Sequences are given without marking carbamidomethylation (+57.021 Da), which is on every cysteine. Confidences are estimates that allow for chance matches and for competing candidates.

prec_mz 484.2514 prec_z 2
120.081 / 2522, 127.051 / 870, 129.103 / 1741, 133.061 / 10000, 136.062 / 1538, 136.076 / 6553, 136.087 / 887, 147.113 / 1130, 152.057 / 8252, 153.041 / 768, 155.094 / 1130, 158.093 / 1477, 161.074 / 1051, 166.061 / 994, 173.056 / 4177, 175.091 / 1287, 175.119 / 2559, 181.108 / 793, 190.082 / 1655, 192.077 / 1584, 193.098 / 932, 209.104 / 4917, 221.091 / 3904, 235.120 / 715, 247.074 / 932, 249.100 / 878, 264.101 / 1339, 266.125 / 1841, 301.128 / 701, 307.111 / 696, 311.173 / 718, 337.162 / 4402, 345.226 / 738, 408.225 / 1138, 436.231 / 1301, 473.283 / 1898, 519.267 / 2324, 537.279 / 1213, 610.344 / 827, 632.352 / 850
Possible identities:
- AHQVTLQGN | near certain
Explained intensity: 38%; Cleavages seen: 6 of 8; From protein: Thiol peroxidase (tpx, B4EWJ8); Taxon: Proteus mirabilis; Measured neutral mass: 966.488 Da; Peptide ends: one end was not made by the enzyme
Ion assignments:
120.081 / 2522 <?>, 127.051 / 870 <?>, 129.103 / 1741 <?>, 133.061 / 10000 <y1>, 136.062 / 1538 <?>, 136.076 / 6553 <?>, 136.087 / 887 <?>, 147.113 / 1130 <?>, 152.057 / 8252 <?>, 153.041 / 768 <?>, 155.094 / 1130 <?>, 158.093 / 1477 <?>, 161.074 / 1051 <?>, 166.061 / 994 <?>, 173.056 / 4177 <y2-NH3>, 175.091 / 1287 <?>, 175.119 / 2559 <?>, 181.108 / 793 <a2>, 190.082 / 1655 <y2>, 192.077 / 1584 <?>, 193.098 / 932 <?>, 209.104 / 4917 <b2>, 221.091 / 3904 <?>, 235.120 / 715 <?>, 247.074 / 932 <?>, 249.100 / 878 <?>, 264.101 / 1339 <?>, 266.125 / 1841 <?>, 301.128 / 701 <?>, 307.111 / 696 <?>, 311.173 / 718 <?>, 337.162 / 4402 <b3>, 345.226 / 738 <?>, 408.225 / 1138 <?>, 436.231 / 1301 <b4>, 473.283 / 1898 <?>, 519.267 / 2324 <b5-H2O>, 537.279 / 1213 <b5>, 610.344 / 827 <?>, 632.352 / 850 <b6-H2O>

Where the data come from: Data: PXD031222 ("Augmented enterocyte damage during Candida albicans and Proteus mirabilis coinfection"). Species in the dataset: Candida albicans and Proteus mirabilis HI4320. Conditions of this sample: strain: HI4320; medium: KBM cell culture medium; treatment: none (unconditioned medium); time: 5 h. Proteolysis was carried out with trypsin. Data were collected on Q Exactive HF.